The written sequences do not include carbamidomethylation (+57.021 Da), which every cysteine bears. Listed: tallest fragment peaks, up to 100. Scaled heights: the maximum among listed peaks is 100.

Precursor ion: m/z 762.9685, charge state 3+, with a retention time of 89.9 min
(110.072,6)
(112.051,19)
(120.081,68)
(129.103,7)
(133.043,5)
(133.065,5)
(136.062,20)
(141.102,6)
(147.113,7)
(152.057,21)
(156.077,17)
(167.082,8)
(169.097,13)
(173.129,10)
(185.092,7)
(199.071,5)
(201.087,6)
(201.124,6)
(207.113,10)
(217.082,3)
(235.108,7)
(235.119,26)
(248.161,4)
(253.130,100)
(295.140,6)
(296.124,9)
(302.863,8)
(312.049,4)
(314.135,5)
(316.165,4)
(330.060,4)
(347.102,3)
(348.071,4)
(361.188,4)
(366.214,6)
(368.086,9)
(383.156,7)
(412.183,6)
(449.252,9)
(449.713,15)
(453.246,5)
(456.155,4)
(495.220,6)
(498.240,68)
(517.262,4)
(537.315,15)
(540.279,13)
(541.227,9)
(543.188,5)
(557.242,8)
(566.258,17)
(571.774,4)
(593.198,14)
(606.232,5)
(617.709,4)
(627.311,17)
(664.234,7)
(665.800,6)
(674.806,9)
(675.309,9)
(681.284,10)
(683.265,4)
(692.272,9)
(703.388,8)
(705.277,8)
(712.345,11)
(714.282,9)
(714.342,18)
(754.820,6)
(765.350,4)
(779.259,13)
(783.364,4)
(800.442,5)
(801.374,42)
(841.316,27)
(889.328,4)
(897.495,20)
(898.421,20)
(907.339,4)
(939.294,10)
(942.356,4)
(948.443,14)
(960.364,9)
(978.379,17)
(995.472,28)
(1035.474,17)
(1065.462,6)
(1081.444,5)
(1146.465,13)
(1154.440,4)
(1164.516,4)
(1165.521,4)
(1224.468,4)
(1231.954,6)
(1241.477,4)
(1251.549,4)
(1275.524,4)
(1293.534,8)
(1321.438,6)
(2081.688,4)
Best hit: AES[Phospho]PQADCPSESFSSSSSLPH [firm, 99%]
PTMs: phosphorylation on S3; Calculated monoisotopic mass: 2285.8784 Da; Explained intensity: 55%; Bonds covered: 18 of 20; From protein: Ankyrin-2 (ANK2, Q01484); Taxon: Homo sapiens; Order not shown by the fragments: A1-E2, P4-Q5
Fragment ions: 156.077: y1, 253.130: y2, 366.214: y3, 453.246: y4, 540.279: y5, 627.311: y6, 714.342: y7, 801.374: y8, 948.443: y9, 1035.474: y10, 1164.516: y11, 1251.549: y12, 674.806: y13++, 754.820: y14++, 201.087: b2, 368.086: b3, 593.198: b5, 664.234: b6, 779.259: b7, 939.294: b8, 235.119: y2-H2O, 783.364: y8-H2O, 665.800: y13-H2O++, 495.220: b5-H3PO4, 566.258: b6-H3PO4, 681.284: b7-H3PO4, 841.316: b8-H3PO4, 1154.440: b11-H3PO4, 1241.477: b12-H3PO4, 1321.438: b12-H2O, 167.082: int. PS-H2O, 173.129: int. SL-CO, 185.092: int. PS, 199.071: int. SE-H2O, 201.124: int. SL, 207.113: int. SF-CO, 217.082: int. SE, 235.108: int. SF, 296.124: int. PSE-H2O, 314.135: int. PSE, 347.102: int. ADC, 412.183: int. PQAD, 110.072: imm H, 120.081: imm F, 133.043: imm C(cam), 675.309: y13++ isotope, 1165.521: y11 isotope

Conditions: Species of origin: Homo sapiens. The digesting enzyme was trypsin. The peptide ions were fragmented by HCD; the mass spectrometer was Q Exactive HF.